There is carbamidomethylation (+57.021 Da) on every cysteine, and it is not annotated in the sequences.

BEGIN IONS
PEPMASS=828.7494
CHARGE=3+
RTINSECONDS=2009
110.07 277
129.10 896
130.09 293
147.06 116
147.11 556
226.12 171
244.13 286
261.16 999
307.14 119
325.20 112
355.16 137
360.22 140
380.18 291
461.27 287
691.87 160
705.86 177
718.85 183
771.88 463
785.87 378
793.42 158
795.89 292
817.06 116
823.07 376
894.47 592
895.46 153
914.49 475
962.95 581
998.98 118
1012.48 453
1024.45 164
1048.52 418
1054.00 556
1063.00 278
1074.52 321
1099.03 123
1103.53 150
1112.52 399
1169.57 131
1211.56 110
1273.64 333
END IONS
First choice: APRPLEETPGPGAHCPEQVTVNK (99%)
Mods: only the fixed ones | Monoisotopic mass: 2483.2227 Da | Share of listed intensity explained: 85% | From protein: Protein CIMAP1D (CIMAP1D, Q3SX64) | Position in protein: 230-252 | Neutral mass: 2483.226 Da | Order not fixed by the main ion series: A1-R3, P4-E7, P9-G10, P11-A13, P16-Q18
Interpreted peaks: 147.11 (y1), 261.16 (y2), 360.22 (y3), 461.27 (y4), 914.49 (y8), 1074.52 (y9), 1211.56 (y10), 718.85 (y13²⁺), 795.89 (y15²⁺), 325.20 (b3), 793.42 (b7), 894.47 (b8), 1048.52 (b10), 1273.64 (b13), 705.86 (b14²⁺), 785.87 (b15²⁺), 962.95 (b18²⁺), 1012.48 (b19²⁺), 1063.00 (b20²⁺), 1112.52 (b21²⁺), 1169.57 (b22²⁺), 129.10 (y1-H2O), 130.09 (y1-NH3), 244.13 (y2-NH3), 1054.00 (b20-H2O²⁺), 1103.53 (b21-H2O²⁺), 823.07 (prec-NH3³⁺), 226.12 (int(PGA)), 355.16 (int(PEQ)), 110.07 (imm(H))

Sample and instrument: The biological source of the sample is Homo sapiens. Experimental condition: material: ejaculated spermatozoa. Peptides were generated by digestion with trypsin. Fragmentation = HCD.